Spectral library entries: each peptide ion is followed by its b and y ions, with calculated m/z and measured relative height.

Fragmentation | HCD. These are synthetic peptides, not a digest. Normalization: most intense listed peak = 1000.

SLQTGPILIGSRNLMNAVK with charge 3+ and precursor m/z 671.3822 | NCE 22
147.1128: 34 = y1
201.1234: 264 = b2
329.1819: 113 = b3
430.2296: 74 = b4
487.2511: 32 = b5
545.2953: 79 = y10^2+
562.3018: 17 = y5
601.8373: 73 = y11^2+
658.3794: 108 = y12^2+
763.4478: 300 = y14^2+
791.9585: 525 = y15^2+
842.4824: 1000 = y16^2+
883.9827: 18 = b17^2+
906.5117: 784 = y17^2+

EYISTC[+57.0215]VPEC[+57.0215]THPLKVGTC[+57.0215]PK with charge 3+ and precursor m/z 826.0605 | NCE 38
147.1128: 159 = y1
244.1656: 747 = y2
293.1132: 957 = b2
404.1962: 219 = y3
406.1973: 104 = b3
493.2293: 39 = b4
505.2439: 47 = y4
562.2654: 411 = y5
568.8159: 35 = y10^2+
661.3338: 327 = y6
699.3550: 144 = y12^2+
789.4287: 175 = y7
812.4027: 812 = y14^2+
861.9370: 173 = y15^2+
902.5128: 110 = y8
999.5656: 1000 = y9
1136.6245: 192 = y10
1237.6721: 55 = y11
1623.7982: 132 = y14

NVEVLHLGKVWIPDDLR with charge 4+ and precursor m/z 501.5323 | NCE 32
175.1190: 42 = y1
214.1186: 62 = b2
288.2030: 432 = y2
308.1585: 324 = y5^2+
343.1612: 6 = b3
364.7005: 7 = y6^2+
403.2299: 109 = y3
403.2320: 109 = b7^2+
483.6051: 30 = y12^3+
518.2569: 98 = y4
521.2998: 7 = y13^3+
554.3226: 14 = y14^3+
571.3218: 6 = y9^2+
597.3369: 27 = y15^3+
599.8326: 18 = y10^2+
615.3097: 1000 = y5
630.3596: 5 = y16^3+
656.3746: 18 = y11^2+
724.9041: 35 = y12^2+
728.3937: 76 = y6
781.4461: 16 = y13^2+
914.4730: 65 = y7
1013.5414: 16 = y8
1198.6578: 13 = y10

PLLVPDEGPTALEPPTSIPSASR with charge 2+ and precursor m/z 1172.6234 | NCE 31
175.1190: 25 = y1
211.1441: 471 = b2
324.2282: 774 = b3
423.2966: 177 = b4
517.2729: 350 = y5
630.3569: 32 = y6
717.3890: 27 = y7
764.4189: 22 = b7
915.4894: 29 = y9
961.4787: 166 = y19^2+
1012.5422: 1000 = y10
1141.5848: 157 = y11
1254.6688: 96 = y12
1325.7059: 31 = y13
1332.7046: 70 = b13
1523.8064: 108 = y15
1580.8279: 165 = y16
1709.8705: 82 = y17
1921.9502: 497 = y19

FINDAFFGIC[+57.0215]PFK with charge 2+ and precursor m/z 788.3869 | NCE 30
147.1128: 82 = y1
261.1598: 484 = b2
294.1812: 56 = y2
375.2027: 150 = b3
391.2340: 696 = y3
490.2296: 187 = b4
551.2646: 618 = y4
561.2667: 93 = b5
664.3487: 116 = y5
708.3351: 39 = b6
721.3702: 752 = y6
868.4386: 980 = y7
912.4250: 14 = b8
1015.5070: 946 = y8
1025.5090: 16 = b9
1086.5441: 444 = y9
1201.5710: 371 = y10
1315.6140: 1000 = y11
1428.6980: 33 = y12

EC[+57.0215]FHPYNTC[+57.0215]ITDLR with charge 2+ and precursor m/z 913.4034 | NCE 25
175.1190: 61 = y1
288.2030: 656 = y2
290.0805: 47 = b2
437.1489: 29 = b3
504.2776: 53 = y4
574.2078: 544 = b4
695.3326: 180 = y11^2+
768.8668: 94 = y12^2+
848.8821: 63 = y13^2+
878.4400: 42 = y7
948.3669: 32 = b7
992.4830: 54 = y8
1155.5463: 66 = y9
1252.5990: 1000 = y10
1389.6580: 52 = y11
1423.5769: 35 = b11
1538.6039: 216 = b12

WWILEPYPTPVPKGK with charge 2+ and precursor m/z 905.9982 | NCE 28
204.1343: 32 = y2
373.1659: 512 = b2
429.2820: 265 = y4
486.2500: 299 = b3
542.3135: 89 = y10^2+
599.3340: 84 = b4
606.8348: 15 = y11^2+
625.4032: 108 = y6
719.9188: 65 = y13^2+
728.3766: 133 = b5
812.9585: 43 = y14^2+
823.5036: 182 = y8
988.4927: 26 = b7
1083.6198: 1000 = y10
1212.6624: 235 = y11
1325.7463: 325 = y12
1382.7144: 64 = b11
1438.8304: 241 = y13

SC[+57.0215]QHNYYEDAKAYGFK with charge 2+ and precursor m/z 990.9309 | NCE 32
147.1128: 373 = y1
248.0699: 381 = b2
294.1812: 282 = y2
351.2027: 889 = y3
376.1285: 205 = b3
513.1874: 676 = b4
514.2660: 1000 = y4
585.3031: 863 = y5
599.2169: 188 = b9^2+
627.2303: 944 = b5
713.3981: 248 = y6
734.3015: 208 = b12^2+
784.4352: 725 = y7
790.2937: 823 = b6
803.3702: 662 = y13^2+
867.3995: 93 = y14^2+
899.4622: 355 = y8
917.8781: 126 = b15^2+
947.4149: 169 = y15^2+
953.3571: 384 = b7
1028.5048: 358 = y9
1082.3997: 311 = b8
1191.5681: 780 = y10
1197.4265: 454 = b9
1268.4636: 479 = b10
1354.6313: 791 = y11
1396.5586: 194 = b11
1467.5957: 123 = b12
1468.6743: 824 = y12
1605.7333: 313 = y13
1630.6591: 168 = b13

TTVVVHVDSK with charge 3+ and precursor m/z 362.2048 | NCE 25
147.1128: 106 = y1
203.1026: 361 = b2
234.1448: 1000 = y2
293.1532: 208 = y5^2+
302.1711: 17 = b3
319.1870: 17 = b6^2+
342.6874: 348 = y6^2+
349.1718: 154 = y3
368.7213: 111 = b7^2+
392.2216: 459 = y7^2+
401.2395: 14 = b4
441.7558: 404 = y8^2+
448.2402: 295 = y4
492.2797: 161 = y9^2+
585.2991: 513 = y5
684.3675: 660 = y6
736.4352: 334 = b7
783.4359: 403 = y7
882.5043: 14 = y8

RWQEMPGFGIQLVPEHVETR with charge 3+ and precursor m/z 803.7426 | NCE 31
175.1190: 20 = y1
276.1666: 74 = y2
321.1719: 47 = y5^2+
343.1877: 4 = b2
366.1683: 6 = b5^2+
385.6932: 10 = y6^2+
405.2092: 24 = y3
434.2196: 225 = y7^2+
443.2054: 11 = b7^2+
471.2463: 14 = b3
483.7538: 42 = y8^2+
504.2776: 31 = y4
516.7396: 24 = b8^2+
540.2958: 3 = y9^2+
545.2504: 128 = b9^2+
601.7924: 65 = b10^2+
604.3251: 5 = y10^2+
641.3365: 94 = y5
665.8217: 61 = b11^2+
722.3637: 99 = b12^2+
731.3293: 266 = b5
762.9121: 5 = y13^2+
770.3792: 39 = y6
771.8979: 8 = b13^2+
828.3821: 4 = b6
839.9492: 6 = y15^2+
867.4319: 1000 = y7
885.4036: 72 = b7
953.4750: 3 = b16^2+
966.5003: 164 = y8
1003.0093: 3 = b17^2+
1032.4720: 77 = b8
1079.5844: 122 = y9
1089.4934: 285 = b9
1202.5775: 127 = b10
1207.6429: 72 = y10
1330.6361: 60 = b11
1377.7485: 5 = y12
1443.7202: 22 = b12
1542.7886: 21 = b13

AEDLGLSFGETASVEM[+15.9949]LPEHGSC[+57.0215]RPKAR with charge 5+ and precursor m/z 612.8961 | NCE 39
175.1190: 249 = y1
201.0870: 282 = b2
246.1561: 26 = y2
316.1139: 341 = b3
356.8542: 38 = y9^3+
429.1980: 35 = b4
432.2193: 113 = y11^3+
437.7374: 15 = y7^2+
466.2482: 102 = y8^2+
469.9140: 25 = y12^3+
471.3038: 132 = y4
486.2195: 59 = b5
518.9258: 18 = y13^3+
534.7776: 317 = y9^2+
561.9400: 29 = y14^3+
594.9628: 15 = y15^3+
599.2989: 121 = y10^2+
599.3035: 121 = b6
623.9734: 13 = y16^3+
647.8253: 1000 = y11^2+
686.3356: 24 = b7
704.3673: 217 = y12^2+
777.8850: 91 = y13^2+
833.4039: 37 = b8
842.4063: 80 = y14^2+
891.9406: 21 = y15^2+
931.4891: 19 = y8
935.4565: 52 = y16^2+
970.9751: 18 = y17^2+
1068.5480: 15 = y9

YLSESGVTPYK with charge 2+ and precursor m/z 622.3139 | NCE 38
147.1128: 149 = y1
277.1547: 184 = b2
310.1761: 225 = y2
364.1867: 29 = b3
407.2289: 1000 = y3
508.2766: 341 = y4
607.3450: 15 = y5
664.3665: 96 = y6
751.3985: 200 = y7
880.4411: 61 = y8
967.4731: 384 = y9
1080.5571: 47 = y10